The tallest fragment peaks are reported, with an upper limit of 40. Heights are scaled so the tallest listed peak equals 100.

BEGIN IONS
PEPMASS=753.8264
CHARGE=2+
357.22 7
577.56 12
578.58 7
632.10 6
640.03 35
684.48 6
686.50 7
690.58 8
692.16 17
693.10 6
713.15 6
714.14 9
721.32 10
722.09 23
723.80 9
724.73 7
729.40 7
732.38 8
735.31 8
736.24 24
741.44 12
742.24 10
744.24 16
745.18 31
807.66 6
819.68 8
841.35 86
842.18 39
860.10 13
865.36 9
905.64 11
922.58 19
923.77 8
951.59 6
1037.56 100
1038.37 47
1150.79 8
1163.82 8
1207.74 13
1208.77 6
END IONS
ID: LDAGLDDDEEASEK 0.99
Mass error: +0.9 ppm
Explained intensity: 41%
Bond coverage: 6 of 13
Residues the ladder does not order: L1-D2, D8-K14
What each peak is:
mz,ion
807.66,y7+
922.58,y8+
1037.56,y9+
1150.79,y10+
1207.74,y11+
640.03,y12++
357.22,b4+
745.18,precursor-H2O++
923.77,y8+ M+1
1038.37,y9+ M+1
1208.77,y11+ M+1

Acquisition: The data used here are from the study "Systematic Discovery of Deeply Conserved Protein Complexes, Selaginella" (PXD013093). The sample comes from Selaginella moellendorffii. Recorded for this sample: run type: fraction series; material: green tissue; extract: native protein extract, size exclusion chromatography; fraction: SEC fraction 23. The proteins were cleaved with trypsin. Instrument | Orbitrap Fusion Lumos. Fragments were measured at unit resolution, so match them within 0.5 m/z.